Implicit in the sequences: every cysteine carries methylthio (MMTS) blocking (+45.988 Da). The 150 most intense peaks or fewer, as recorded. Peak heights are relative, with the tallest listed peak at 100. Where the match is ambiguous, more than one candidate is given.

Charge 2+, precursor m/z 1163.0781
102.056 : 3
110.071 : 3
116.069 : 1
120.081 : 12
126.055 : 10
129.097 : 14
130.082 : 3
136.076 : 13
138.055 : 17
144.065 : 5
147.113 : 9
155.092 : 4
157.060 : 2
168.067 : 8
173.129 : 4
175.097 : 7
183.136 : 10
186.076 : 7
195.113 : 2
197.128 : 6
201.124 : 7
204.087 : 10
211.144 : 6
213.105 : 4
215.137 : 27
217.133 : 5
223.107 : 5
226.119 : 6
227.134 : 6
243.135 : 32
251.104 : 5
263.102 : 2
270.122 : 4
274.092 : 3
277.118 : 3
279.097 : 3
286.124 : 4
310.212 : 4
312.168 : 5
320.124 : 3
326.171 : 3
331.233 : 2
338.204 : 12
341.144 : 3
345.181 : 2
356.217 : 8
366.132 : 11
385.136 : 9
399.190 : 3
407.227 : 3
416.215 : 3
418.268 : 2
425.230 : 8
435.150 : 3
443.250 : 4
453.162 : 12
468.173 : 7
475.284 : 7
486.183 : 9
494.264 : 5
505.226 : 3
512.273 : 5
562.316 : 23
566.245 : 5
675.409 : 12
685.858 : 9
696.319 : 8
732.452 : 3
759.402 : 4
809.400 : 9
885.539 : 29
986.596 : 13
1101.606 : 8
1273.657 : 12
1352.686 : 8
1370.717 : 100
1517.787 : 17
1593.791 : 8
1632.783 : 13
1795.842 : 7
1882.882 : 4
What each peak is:
147.113: y1 +K
331.233: y3 +AL
418.268: y4 +S
475.284: y5 +G
562.316: y6 +S
675.409: y7 +I
885.539: y9 +PI
986.596: y10 +T
1101.606: y11 +D
1273.657: y13 +GD
1370.717: y14 +P
685.858: y14++
1517.787: y15 +F
759.402: y15++
1632.783: y16 +D
1795.842: y17 +Y
1882.882: y18 +S
243.135: b2 +EL
356.217: b3 +L
443.250: b4 +S
1352.686: y14-H2O
338.204: b3-H2O
512.273: b5-H2O
102.056: a1
215.137: a2
173.129: int(LS-CO)
201.124: int(LS)
211.144: int(PI)
223.107: int(SY-CO)
251.104: int(SY)
263.102: int(DF)
279.097: int(YD)
366.132: int(SYD)
385.136: int(PGDD)
453.162: int(SSYD)
486.183: int(PGDDT)
120.081: immonium F
136.076: immonium Y
Suggested sequence: ELLSSYDFPGDDTPIISGSALK
Reliability: secure, 99%
Modifications: none
Error: -0.3 ppm
Cleavages seen: 17 of 21
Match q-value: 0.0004
Protein match: Elongation factor Tu (tuf, A8FKQ5)
Species: Campylobacter jejuni
Neutral mass: 2324.142 Da
Order not fixed by the main ion series: E1-L2, G10-D11, P14-I15, A20-L21

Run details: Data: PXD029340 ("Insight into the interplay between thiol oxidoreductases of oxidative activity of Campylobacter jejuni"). Sample origin: Campylobacter jejuni subsp. jejuni 81116. Sample details: strain: 81116; genome: CP000814; material: cells; extract: periplasmic proteins (osmotic shock, TCA precipitation); medium: BHI with 5% fetal bovine serum; time: 16-18 h; setting: microaerobic, 37 °C. The digesting enzyme was trypsin. Tandem mass spectra were obtained on Q Exactive.